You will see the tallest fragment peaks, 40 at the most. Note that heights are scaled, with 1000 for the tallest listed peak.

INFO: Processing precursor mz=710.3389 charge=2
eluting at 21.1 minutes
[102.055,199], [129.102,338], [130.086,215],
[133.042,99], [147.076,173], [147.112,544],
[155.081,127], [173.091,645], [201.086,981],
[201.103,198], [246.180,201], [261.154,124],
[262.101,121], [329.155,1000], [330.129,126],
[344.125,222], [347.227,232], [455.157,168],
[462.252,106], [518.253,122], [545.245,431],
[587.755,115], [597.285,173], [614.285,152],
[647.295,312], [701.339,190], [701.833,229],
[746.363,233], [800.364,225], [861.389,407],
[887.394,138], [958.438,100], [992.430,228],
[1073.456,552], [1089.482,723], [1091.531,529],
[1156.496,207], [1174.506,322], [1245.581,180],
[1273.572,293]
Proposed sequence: RGDPSTWSADTVK
P(correct): 90%
Modifications: none | Calculated monoisotopic mass: 1418.6790 Da | Precursor mass error: -11.1 ppm | Explained intensity: 50% | Bond coverage: 8 of 12 | Protein: Uncharacterized protein LOC116305227 (LOC116305227, A0A6P8IVF0) | Residues: 167-179 | Observed mass: 1418.663 Da
Marked peaks: 147.112 (y1 +K) | 246.180 (y2 +V) | 347.227 (y3 +T) | 462.252 (y4 +D) | 1091.531 (y10) | 329.155 (b3 +RGD) | 614.285 (b6 +PST) | 800.364 (b7 +W) | 887.394 (b8 +S) | 958.438 (b9 +A) | 1073.456 (b10 +D) | 1174.506 (b11 +T) | 587.755 (b11(2+)) | 1273.572 (b12 +V) | 129.102 (y1-H2O) | 130.086 (y1-NH3) | 1156.496 (b11-H2O) | 1245.581 (a12) | 701.339 (precursor-H2O(2+)) | 701.833 (precursor-NH3(2+))

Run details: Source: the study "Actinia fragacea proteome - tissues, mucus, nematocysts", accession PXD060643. Sample from Actinia fragacea. Conditions of this sample: extract: SDT buffer protein extract, trypsin digest. For digestion, trypsin was used. The fragmentation method was HCD, and the measurements were made on Q Exactive HF.